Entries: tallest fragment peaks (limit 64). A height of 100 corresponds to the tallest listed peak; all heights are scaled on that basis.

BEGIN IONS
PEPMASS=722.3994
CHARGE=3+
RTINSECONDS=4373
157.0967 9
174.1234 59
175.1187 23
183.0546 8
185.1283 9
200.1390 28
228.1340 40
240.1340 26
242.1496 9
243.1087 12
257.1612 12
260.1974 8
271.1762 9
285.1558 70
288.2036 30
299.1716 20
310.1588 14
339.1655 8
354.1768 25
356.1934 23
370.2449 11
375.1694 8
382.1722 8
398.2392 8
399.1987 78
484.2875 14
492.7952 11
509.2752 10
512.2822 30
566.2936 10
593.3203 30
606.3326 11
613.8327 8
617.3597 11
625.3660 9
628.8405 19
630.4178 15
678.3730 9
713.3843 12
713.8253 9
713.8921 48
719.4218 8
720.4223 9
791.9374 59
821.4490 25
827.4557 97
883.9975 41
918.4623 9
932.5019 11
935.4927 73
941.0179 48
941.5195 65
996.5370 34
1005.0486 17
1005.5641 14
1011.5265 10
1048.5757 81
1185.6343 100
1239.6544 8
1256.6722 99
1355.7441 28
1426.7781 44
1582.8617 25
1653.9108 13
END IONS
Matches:
1. [Carbamidomethyl]-VQNIAGVAVAHINGFISELR | 0.55
Observed mass: 2164.176 Da
Peak labels:
157.10,b1
175.12,y1
185.13,internal-IA
200.14,internal-NI-CO
228.13,internal-NI
242.15,internal-IAG
243.11,internal-QN
257.16,a2
271.18,y2-NH3
285.16,b2
288.20,y2
299.17,internal-NIA
356.19,internal-QNI
382.17,b3-NH3
399.20,b3
484.29,a4
512.28,b4
566.29,b5-NH3
593.32,y10 2+
617.36,y5
628.84,y11 2+
678.37,y12 2+
713.89,y13 2+
791.94,y15 2+
821.45,y7
827.46,y16 2+
884.00,y17 2+
918.46,y8-NH3
932.50,y18-NH3 2+
935.49,y8
941.02,y18 2+
941.52,y18 2+ iso1
996.54,y19-NH3 2+
1005.05,y19 2+
1048.58,y9
1185.63,y10
1239.65,y11-NH3
1256.67,y11
1355.74,y12
1426.78,y13
1582.86,y15
1653.91,y16

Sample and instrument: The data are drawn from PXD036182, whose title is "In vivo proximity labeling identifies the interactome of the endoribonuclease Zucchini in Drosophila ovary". The sample was taken from Drosophila melanogaster. Sample details: material: ovary; extract: streptavidin-enriched biotinylated peptides. Digest: trypsin. The fragmentation method was HCD, and the measurements were made on Orbitrap Eclipse.